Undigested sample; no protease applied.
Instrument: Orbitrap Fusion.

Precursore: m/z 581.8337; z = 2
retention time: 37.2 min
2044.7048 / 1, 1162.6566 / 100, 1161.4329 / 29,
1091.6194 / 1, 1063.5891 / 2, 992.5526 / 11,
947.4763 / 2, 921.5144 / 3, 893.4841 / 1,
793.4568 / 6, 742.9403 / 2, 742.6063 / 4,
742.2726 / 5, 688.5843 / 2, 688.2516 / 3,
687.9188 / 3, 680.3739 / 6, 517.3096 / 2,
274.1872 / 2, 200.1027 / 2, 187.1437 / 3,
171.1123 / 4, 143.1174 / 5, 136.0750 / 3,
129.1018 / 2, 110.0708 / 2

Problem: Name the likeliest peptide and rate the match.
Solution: AVAQLYKDRV (firm)

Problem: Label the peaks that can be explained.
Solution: 274.1872 -> y2 +RV | 517.3096 -> y4 +KD | 680.3739 -> y5 +Y | 793.4568 -> y6 +L | 921.5144 -> y7 +Q | 992.5526 -> y8 +A | 1091.6194 -> y9 +V | 171.1123 -> b2 +AV | 143.1174 -> a2 | 1162.6566 -> prec | 136.0750 -> imm Y